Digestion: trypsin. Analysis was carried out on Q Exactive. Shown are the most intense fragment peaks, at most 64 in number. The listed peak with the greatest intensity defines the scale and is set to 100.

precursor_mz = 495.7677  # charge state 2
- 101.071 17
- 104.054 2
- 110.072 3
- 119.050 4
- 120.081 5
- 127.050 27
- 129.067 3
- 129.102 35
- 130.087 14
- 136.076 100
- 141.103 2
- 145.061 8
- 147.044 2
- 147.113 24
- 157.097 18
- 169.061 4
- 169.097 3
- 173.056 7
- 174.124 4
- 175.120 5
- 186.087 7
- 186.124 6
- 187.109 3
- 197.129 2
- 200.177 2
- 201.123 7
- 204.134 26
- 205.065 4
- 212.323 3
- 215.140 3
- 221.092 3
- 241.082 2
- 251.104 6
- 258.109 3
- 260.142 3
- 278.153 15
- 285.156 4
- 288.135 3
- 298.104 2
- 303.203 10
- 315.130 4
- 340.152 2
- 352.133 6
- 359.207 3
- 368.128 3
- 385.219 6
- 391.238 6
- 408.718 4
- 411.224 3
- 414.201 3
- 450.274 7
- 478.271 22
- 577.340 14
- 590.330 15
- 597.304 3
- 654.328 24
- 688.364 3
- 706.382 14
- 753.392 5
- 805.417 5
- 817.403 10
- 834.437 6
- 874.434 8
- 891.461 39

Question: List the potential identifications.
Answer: VGQQ(+0.98)VSLMK 99%

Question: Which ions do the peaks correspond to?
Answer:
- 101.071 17 immonium Q
- 104.054 2 immonium M
- 110.072 3 ?
- 119.050 4 ?
- 120.081 5 ?
- 127.050 27 ?
- 129.067 3 ?
- 129.102 35 a2
- 130.087 14 y1-17
- 136.076 100 ?
- 141.103 2 ?
- 145.061 8 ?
- 147.044 2 ?
- 147.113 24 y1
- 157.097 18 b2
- 169.061 4 ?
- 169.097 3 ?
- 173.056 7 ?
- 174.124 4 ?
- 175.120 5 ?
- 186.087 7 ?
- 186.124 6 ?
- 187.109 3 ?
- 197.129 2 ?
- 200.177 2 ?
- 201.123 7 ?
- 204.134 26 ?
- 205.065 4 ?
- 212.323 3 ?
- 215.140 3 ?
- 221.092 3 ?
- 241.082 2 ?
- 251.104 6 ?
- 258.109 3 ?
- 260.142 3 y2-18
- 278.153 15 y2
- 285.156 4 b3
- 288.135 3 ?
- 298.104 2 ?
- 303.203 10 ?
- 315.130 4 internal GQQ(+0.98)
- 340.152 2 ?
- 352.133 6 ?
- 359.207 3 ?
- 368.128 3 ?
- 385.219 6 ?
- 391.238 6 y3
- 408.718 4 y7-18(2+)
- 411.224 3 ?
- 414.201 3 b4
- 450.274 7 ?
- 478.271 22 y4
- 577.340 14 y5
- 590.330 15 ?
- 597.304 3 ?
- 654.328 24 ?
- 688.364 3 ?
- 706.382 14 y6
- 753.392 5 ?
- 805.417 5 ?
- 817.403 10 ?
- 834.437 6 y7
- 874.434 8 y8-17
- 891.461 39 y8

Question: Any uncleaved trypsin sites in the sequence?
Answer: Count: 0.

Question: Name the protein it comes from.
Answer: Large ribosomal subunit assembly factor BipA (bipA, O07631), residues 235 to 243.

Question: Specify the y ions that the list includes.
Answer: y1, y2, y3, y4, y5, y6, y7 and y8.

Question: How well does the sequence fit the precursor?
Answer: The error is -0.7 ppm, given a calculated m/z of 495.7681.